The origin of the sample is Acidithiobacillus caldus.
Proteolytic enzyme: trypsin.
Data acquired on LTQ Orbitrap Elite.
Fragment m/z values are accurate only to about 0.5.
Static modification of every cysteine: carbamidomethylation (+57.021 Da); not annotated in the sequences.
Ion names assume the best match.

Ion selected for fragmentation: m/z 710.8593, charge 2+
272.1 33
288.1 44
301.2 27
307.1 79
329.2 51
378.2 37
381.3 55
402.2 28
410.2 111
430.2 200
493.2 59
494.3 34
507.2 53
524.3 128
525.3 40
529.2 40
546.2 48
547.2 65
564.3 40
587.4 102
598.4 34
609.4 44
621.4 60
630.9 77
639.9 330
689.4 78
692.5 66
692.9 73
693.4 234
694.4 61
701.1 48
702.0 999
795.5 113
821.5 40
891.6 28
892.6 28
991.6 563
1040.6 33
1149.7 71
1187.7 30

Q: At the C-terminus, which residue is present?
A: It is lysine (K).

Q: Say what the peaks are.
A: [(381.3, "y3"), (609.4, "y5"), (795.5, "y6"), (991.6, "y8"), (1149.7, "y10"), (639.9, "y11++"), (272.1, "b2"), (329.2, "b3"), (430.2, "b4"), (1040.6, "b9"), (1187.7, "b10"), (301.2, "a3"), (402.2, "a4"), (702.0, "p-H2O++")]

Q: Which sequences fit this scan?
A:
1) (+43.01)-VEGTPVWDIFSK: fairly confident, 90%

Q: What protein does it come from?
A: Thiosulfohydrolase SoxB (BAE27_09475, A0A1E7YLY7), residues 522 to 533; the same sequence is also encoded elsewhere (other genes: 2).

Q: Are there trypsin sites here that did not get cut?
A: It has none.

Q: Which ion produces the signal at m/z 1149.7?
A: Ion: y10. m/z: 1149.7. Corresponds to the last 10 residues (GTPVWDIFSK), charge 1+.